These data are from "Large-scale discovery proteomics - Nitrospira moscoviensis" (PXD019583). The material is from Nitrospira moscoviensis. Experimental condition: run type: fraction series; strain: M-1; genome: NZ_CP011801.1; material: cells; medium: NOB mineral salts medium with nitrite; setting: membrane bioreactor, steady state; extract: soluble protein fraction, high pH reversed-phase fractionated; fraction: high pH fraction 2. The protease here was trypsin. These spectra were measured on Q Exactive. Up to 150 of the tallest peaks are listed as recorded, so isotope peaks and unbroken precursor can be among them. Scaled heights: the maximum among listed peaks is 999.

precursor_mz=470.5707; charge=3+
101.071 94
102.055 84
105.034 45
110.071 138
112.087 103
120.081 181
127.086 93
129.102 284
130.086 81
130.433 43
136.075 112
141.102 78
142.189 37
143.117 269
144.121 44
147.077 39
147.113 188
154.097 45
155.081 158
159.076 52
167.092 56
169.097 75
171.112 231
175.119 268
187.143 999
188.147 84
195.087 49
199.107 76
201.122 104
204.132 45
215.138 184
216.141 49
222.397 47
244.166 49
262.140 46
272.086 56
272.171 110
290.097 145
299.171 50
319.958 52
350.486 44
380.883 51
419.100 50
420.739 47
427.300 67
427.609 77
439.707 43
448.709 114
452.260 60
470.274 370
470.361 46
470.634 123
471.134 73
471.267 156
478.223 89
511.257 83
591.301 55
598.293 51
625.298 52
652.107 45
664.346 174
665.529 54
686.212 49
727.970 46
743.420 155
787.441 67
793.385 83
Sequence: TLSSDLEGHPTPR, 0.99
Precursor error: -3.1 ppm; Share of listed intensity explained: 37%; Bonds covered: 6 of 12; Source protein: Transketolase (Tktl, A0A0K2GG43); Taxon: Nitrospira moscoviensis
Annotation: y1 = 175.12; y2 = 272.17; y6 = 664.35; y7 = 793.39; y9^2 = 511.26; y11^2 = 598.29; b2 = 215.14; y4-18 = 452.26; a2 = 187.14; internal SSD-18 = 272.09; internal SSD = 290.10; immonium E = 102.06; immonium H = 110.07; immonium R-17 = 112.09; a2 M+1 = 188.15; b2 M+1 = 216.14